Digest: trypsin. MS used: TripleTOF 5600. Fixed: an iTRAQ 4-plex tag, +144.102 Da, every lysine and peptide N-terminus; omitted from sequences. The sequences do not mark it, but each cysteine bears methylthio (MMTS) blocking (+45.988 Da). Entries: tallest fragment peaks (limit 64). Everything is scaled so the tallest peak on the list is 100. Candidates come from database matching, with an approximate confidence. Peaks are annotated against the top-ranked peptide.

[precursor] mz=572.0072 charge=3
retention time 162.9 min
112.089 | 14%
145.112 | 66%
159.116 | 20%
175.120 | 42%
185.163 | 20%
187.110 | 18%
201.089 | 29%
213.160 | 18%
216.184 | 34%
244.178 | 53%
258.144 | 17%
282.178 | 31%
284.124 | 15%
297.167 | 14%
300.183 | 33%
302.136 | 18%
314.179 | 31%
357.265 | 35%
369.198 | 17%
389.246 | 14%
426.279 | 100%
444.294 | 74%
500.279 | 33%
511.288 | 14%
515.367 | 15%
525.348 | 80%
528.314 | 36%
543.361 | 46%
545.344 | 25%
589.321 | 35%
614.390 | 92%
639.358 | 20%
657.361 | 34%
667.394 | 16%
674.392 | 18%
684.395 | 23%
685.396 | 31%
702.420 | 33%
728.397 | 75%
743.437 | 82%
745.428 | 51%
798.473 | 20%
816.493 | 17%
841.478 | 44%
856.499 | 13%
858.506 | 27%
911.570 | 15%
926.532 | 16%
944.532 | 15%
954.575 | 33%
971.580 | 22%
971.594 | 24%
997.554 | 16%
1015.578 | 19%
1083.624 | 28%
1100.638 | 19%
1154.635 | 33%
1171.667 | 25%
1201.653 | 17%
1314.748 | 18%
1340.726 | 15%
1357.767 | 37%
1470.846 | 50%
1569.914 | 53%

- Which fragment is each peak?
  175.12,y1
545.34,y4
674.39,y5
745.43,y6
858.51,y7
971.59,y8
1100.64,y9
1171.67,y10
1357.77,y12
1470.85,y13
244.18,b1
357.27,b2
444.29,b3
543.36,b4
614.39,b5
743.44,b6
528.31,y4-NH3
657.36,y5-NH3
728.40,y6-NH3
841.48,y7-NH3
954.58,y8-NH3
1083.62,y9-NH3
1154.64,y10-NH3
1340.73,y12-NH3
426.28,b3-H2O
525.35,b4-H2O
216.18,a1
515.37,a4
258.14,SVA internal
500.28,ETIR internal

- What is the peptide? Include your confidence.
  1. VLSVAELLAETIRR: 98%

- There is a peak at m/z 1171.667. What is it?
  m/z 1171.667 is assigned as y10, that is, the last 10 residues (AELLAETIRR), charge 1+.

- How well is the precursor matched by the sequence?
  The error is -15.9 ppm relative to the theoretical m/z of 572.0163.

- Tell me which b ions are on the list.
  b1, b2, b3, b4, b5 and b6.